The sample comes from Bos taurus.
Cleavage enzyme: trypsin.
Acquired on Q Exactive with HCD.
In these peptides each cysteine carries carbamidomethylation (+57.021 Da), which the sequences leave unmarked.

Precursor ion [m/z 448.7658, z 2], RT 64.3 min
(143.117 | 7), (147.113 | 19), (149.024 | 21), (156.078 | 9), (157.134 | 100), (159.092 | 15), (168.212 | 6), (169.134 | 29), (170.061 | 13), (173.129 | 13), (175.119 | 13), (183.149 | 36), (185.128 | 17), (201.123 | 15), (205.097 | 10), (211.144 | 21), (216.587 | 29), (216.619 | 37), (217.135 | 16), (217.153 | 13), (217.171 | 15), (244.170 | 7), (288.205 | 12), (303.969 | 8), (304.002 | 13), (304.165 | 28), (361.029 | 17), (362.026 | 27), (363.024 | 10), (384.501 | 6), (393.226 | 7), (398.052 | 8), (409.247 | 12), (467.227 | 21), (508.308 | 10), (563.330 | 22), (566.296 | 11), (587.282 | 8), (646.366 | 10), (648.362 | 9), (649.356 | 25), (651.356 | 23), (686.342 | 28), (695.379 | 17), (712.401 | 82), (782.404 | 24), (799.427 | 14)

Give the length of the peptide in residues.
The peptide is 8 residues long.

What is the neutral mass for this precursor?
The value is 895.517 Da, the product of (m/z − 1.00728) and 2.

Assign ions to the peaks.
147.11  y1
157.13  a2
185.13  b2
304.17  internal GFV
409.25  y3
467.23  internal GFVY
508.31  y4
651.36  b6
695.38  y6-17
712.40  y6

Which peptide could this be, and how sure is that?
  AIGFVYVK (good)

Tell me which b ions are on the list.
b2 and b6.